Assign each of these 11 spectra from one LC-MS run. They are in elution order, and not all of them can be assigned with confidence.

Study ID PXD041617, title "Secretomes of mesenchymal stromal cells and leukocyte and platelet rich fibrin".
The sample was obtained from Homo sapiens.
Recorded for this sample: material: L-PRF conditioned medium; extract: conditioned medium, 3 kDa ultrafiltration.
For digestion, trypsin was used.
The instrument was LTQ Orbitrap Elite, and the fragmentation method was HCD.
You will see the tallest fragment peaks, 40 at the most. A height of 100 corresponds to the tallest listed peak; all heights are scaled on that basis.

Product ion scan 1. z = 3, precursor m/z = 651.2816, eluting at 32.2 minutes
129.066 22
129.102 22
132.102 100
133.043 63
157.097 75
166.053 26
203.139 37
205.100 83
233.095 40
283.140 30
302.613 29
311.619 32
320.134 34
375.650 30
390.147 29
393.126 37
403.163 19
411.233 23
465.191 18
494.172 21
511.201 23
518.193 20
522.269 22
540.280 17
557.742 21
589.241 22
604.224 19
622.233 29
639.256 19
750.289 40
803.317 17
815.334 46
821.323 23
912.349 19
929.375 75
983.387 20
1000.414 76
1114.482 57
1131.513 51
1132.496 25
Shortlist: no confident match

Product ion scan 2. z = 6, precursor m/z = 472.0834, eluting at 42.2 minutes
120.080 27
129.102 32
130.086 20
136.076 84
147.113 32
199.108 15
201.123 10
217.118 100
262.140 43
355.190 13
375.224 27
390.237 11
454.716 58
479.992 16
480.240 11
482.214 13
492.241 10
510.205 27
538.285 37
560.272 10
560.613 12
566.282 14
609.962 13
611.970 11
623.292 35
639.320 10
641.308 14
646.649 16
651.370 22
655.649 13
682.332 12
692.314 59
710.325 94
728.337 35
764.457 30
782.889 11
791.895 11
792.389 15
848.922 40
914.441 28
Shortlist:
#1 MLERSNHVSRTEVSSNHVLIYLDK (90%)
Bond coverage: 8 of 23
From protein: Alpha-2-macroglobulin (A2M, P01023)
Protein positions: 1398-1421
Peak identities:
129.102  y1-H2O
130.086  y1-NH3
136.076  Y immonium
147.113  y1
262.140  y2
375.224  y3
390.237  LIY internal
538.285  y4
609.962  b16+++
651.370  y5
655.649  b17+++
764.457  y6
914.441  b16++

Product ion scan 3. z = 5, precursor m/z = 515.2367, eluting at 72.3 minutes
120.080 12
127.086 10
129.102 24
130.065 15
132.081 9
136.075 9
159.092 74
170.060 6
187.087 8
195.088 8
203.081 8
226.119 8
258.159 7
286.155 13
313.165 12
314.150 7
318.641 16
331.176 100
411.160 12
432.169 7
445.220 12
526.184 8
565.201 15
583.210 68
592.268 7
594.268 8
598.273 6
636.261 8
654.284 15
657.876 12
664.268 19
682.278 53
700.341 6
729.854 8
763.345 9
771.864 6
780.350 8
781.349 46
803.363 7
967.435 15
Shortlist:
#1 HGTDDGVVWM(+15.99)NWKGSWYSM(+15.99)RK (90%)
Bond coverage: 9 of 20
From protein: Fibrinogen beta chain (FGB, P02675)
Protein positions: 459-479
Peak identities:
129.102  y1-H2O
136.075  Y immonium
159.092  W immonium
195.088  b2
258.159  VW-CO internal
286.155  VW internal
411.160  b4
526.184  b5
565.201  b6-H2O
583.210  b6
654.284  a7
664.268  b7-H2O
682.278  b7
700.341  y5
729.854  y11++
763.345  b8-H2O
781.349  b8
803.363  y12++
967.435  b9

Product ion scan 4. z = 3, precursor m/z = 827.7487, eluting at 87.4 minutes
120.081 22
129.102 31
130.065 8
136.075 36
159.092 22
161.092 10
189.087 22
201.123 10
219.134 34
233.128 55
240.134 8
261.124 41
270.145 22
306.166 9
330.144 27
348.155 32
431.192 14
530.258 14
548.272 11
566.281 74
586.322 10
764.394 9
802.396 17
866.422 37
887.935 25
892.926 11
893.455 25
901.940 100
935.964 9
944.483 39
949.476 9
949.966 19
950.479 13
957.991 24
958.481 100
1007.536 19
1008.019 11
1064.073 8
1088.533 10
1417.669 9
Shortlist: unknown

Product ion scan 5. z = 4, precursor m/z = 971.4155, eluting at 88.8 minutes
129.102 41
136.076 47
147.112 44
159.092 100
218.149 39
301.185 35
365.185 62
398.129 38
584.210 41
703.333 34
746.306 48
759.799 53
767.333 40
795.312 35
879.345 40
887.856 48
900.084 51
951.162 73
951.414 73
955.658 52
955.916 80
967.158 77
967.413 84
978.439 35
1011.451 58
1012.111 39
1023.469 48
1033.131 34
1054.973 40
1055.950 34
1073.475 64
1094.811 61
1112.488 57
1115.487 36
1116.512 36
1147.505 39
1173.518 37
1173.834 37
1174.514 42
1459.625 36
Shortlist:
#1 EDGGGWWYNRC(+57.02)HAANPNGRYYWGGQYTWDM(+15.99)AK (90%)
Bond coverage: 8 of 31
From protein: Fibrinogen beta chain (FGB, P02675)
Protein positions: 427-458
Peak identities:
129.102  y1-H2O
136.076  Y immonium
147.112  y1
159.092  W immonium
218.149  y2
301.185  y3-CH4SO
365.185  y3
398.129  b5-H2O
584.210  b6-H2O
759.799  b12++
767.333  y6
795.312  b13++
879.345  b15-NH3++
887.856  b15++
967.158  parent-NH3++++
967.413  parent-NH3++++ M+1
1054.973  y17++
1115.487  y9
1147.505  y19++
1174.514  y20-NH3++

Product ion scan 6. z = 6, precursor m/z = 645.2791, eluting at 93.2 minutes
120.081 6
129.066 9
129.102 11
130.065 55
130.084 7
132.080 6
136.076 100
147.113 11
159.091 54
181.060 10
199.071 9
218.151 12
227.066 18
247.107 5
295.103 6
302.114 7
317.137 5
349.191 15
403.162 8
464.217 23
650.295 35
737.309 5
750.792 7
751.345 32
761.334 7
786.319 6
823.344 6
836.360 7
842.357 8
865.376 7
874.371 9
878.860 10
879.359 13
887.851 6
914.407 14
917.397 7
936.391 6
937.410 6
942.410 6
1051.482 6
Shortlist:
#1 EDGGGWWYNRC(+57.02)HAANPNGRYYWGGQYTWDMAK (90%)
Bond coverage: 9 of 31
From protein: Fibrinogen beta chain (FGB, P02675)
Protein positions: 427-458
Peak identities:
129.102  y1-H2O
130.084  y1-NH3
136.076  Y immonium
147.113  y1
159.091  W immonium
218.151  y2
227.066  b2-H2O
302.114  WD internal
317.137  y5-NH3++
349.191  y3
403.162  TWD internal
464.217  y4
650.295  y5
750.792  b12-H2O++
751.345  y6
786.319  b13-H2O++
842.357  b21+++
878.860  b15-H2O++
879.359  b15-H2O++ M+1
914.407  y7
936.391  b16++

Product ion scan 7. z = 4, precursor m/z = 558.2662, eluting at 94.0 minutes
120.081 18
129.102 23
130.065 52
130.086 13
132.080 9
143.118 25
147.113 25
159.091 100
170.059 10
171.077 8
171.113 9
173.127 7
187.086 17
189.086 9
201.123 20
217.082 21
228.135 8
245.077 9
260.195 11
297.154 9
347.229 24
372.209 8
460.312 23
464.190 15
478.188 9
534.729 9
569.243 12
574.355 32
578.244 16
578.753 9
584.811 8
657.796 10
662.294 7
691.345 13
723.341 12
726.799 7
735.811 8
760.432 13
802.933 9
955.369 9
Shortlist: no reliable match

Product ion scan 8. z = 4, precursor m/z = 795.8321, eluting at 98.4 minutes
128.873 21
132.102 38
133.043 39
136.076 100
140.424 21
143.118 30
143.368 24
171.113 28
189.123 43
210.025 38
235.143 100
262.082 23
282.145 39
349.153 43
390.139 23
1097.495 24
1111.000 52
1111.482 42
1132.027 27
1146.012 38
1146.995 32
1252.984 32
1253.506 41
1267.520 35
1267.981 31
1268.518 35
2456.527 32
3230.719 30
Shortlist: unidentified

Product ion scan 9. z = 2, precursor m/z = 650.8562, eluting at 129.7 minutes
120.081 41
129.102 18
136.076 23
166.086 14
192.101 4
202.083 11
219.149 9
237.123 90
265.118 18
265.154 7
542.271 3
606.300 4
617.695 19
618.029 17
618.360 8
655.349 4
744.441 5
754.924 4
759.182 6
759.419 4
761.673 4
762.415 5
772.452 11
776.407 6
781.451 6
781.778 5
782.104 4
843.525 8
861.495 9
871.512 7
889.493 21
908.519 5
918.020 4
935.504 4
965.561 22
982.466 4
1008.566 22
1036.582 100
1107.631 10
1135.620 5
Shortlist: none found

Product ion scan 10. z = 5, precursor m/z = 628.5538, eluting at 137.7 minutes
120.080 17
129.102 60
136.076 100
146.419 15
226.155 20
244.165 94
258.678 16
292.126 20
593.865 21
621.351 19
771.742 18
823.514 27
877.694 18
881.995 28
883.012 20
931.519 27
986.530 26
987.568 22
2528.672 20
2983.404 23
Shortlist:
#1 LGIKPSINYYQVADFKDALARVYGVIPK (60%)
Peak identities:
120.080  F immonium
129.102  y1-H2O
136.076  Y immonium
226.155  y2-H2O
244.165  y2
292.126  YQ internal
593.865  y11++
621.351  y17+++
823.514  b8
881.995  y16++
931.519  y17++

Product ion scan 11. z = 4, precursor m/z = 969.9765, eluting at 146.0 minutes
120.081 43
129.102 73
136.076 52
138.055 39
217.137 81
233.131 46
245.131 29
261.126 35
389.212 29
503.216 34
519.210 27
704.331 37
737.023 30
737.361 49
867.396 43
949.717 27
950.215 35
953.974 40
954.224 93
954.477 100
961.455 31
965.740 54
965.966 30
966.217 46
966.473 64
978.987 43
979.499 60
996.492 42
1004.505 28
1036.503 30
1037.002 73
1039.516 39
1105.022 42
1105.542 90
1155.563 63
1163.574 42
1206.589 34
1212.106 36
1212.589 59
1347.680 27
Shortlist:
#1 M(+15.99)LEEIMKYEASILTHDSSIRYLQEIYNSNNQK (55%)
#2 MLEEIM(+15.99)KYEASILTHDSSIRYLQEIYNSNNQK (35%)
Positional isomers that this scan does not fully resolve.
From protein: Fibrinogen gamma chain (FGG, P02679)
Protein positions: 115-146
Peak identities for the first candidate:
129.102  y1-H2O
136.076  Y immonium
233.131  a2
261.126  b2
389.212  y3
503.216  EEIM internal
519.210  b4
704.331  y6
737.023  y18+++
737.361  y18+++ M+1
867.396  y7
953.974  parent-CH4SO++++
954.224  parent-CH4SO++++ M+1
954.477  parent-CH4SO++++ M+2
966.473  b24+++
978.987  y16++
1036.503  y17++
1105.022  y18++
1155.563  y19++
1163.574  b29+++
1212.106  y20++
1347.680  y23++